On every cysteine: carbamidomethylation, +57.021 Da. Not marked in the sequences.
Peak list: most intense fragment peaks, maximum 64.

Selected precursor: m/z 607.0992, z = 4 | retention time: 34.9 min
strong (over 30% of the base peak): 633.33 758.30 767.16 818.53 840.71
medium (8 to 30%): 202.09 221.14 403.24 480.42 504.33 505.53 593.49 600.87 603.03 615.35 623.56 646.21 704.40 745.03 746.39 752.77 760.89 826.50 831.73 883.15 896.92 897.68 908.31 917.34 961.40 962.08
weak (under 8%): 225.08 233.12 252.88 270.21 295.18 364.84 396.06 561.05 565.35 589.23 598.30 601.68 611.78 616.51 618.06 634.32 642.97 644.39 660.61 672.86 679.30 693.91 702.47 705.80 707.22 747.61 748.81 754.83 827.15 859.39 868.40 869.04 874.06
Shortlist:
1. LRPLIPTNLVRSATFIETPMR (confidence 0.99)
Precursor mass error: +0.1 ppm; Intensity explained: 52%; Backbone bonds with an ion: 10 of 20; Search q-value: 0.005; Protein match: Alternative N-terminal open reading frame of ZYX-1 (azyx-1, A0A9J5HVW4); Residues: 146-166; Residues the ladder does not order: L1-R2, P3-L4, P6-N8, V10-T14, P19-R21
Peak labels:
403.24	y3
202.09	y3²⁺
504.33	y4
633.33	y5
746.39	y6
704.40	y12²⁺
760.89	y13²⁺
917.34	y16²⁺
270.21	b2
480.42	b4
593.49	b5
767.16	b14²⁺
840.71	b15²⁺
615.35	y5-H2O
758.30	b14-H2O²⁺
831.73	b15-H2O²⁺
603.03	parent-H2O⁴⁺
616.51	y5-H2O isotope
634.32	y5 isotope

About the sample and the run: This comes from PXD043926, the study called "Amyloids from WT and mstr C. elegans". organism=Caenorhabditis elegans. The study profiles the amyloid proteome of Caenorhabditis elegans, comparing wild-type (N2) worms with an mstr strain. Amyloids were enriched from young adult worms and analysed by bottom-up proteomics. Young adult worms homogenized in NP-40 lysis buffer, Benzonase-treated; insoluble pellet washed, amyloids recovered in water washes and salted out with 200 mM NaCl; trypsin and chymotrypsin digestion; Orbitrap Fusion Lumos LC-MS/MS. Experimental condition: strain: N2; genotype: wild type; material: whole worms; time: young adult; extract: amyloid enrichment (water-recovered, NaCl-precipitated insoluble fraction). Protein digestion was performed with trypsin. Which instrument and fragmentation? Orbitrap Fusion Lumos and HCD. Fragment masses are of low resolution, good to about 0.5 m/z.